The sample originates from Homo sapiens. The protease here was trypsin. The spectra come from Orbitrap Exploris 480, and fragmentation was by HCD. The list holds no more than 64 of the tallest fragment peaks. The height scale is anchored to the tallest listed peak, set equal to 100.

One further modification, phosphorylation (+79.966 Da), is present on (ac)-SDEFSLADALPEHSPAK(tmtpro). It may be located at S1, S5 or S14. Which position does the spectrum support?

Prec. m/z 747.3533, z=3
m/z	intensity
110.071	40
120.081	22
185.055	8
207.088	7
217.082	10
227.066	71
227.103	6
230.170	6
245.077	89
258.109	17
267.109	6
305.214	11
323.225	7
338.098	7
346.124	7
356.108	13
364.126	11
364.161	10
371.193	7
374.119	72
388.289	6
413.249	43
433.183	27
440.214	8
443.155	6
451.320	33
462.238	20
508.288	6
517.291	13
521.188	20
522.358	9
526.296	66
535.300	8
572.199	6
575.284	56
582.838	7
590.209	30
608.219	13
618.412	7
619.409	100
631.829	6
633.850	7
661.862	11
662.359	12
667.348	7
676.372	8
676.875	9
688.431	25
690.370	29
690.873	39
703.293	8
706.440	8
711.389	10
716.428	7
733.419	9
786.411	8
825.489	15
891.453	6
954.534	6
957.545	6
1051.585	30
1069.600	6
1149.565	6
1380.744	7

For y5^2+ at 462.238, y7^2+ at 575.284 and b5 at 608.219, S14 gives a match and placement on S5 gives none. ion(s): b2 at 245.077, b3 at 374.119 and y7^2+ at 575.284 | fits: S14 | does not fit: S1. The position is S14, as in (ac)-SDEFSLADALPEHS(ph)PAK(tmtpro).

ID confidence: secure, 99%
Assignments: 110.071 -> H immonium, 120.081 -> F immonium, 217.082 -> a2, 227.066 -> b2-H2O, 227.103 -> int PE, 245.077 -> b2, 258.109 -> int ADA, 267.109 -> int EH, 305.214 -> whole tag, 346.124 -> a3, 356.108 -> b3-H2O, 364.161 -> int PEH, 371.193 -> int LADA, 374.119 -> b3, 413.249 -> y5-H3PO4^2+, 451.320 -> y1, 462.238 -> y5^2+, 521.188 -> b4, 522.358 -> y2, 526.296 -> y7-H3PO4^2+, 575.284 -> y7^2+, 582.838 -> y8-H3PO4^2+, 590.209 -> b5-H2O, 608.219 -> b5, 619.409 -> y3, 631.829 -> y8^2+, 667.348 -> y9^2+, 688.431 -> y4-H3PO4, 703.293 -> b6-H2O, 711.389 -> y11-H3PO4^2+, 786.411 -> y4, 825.489 -> y5-H3PO4, 954.534 -> y6-H3PO4, 1051.585 -> y7-H3PO4, 1149.565 -> y7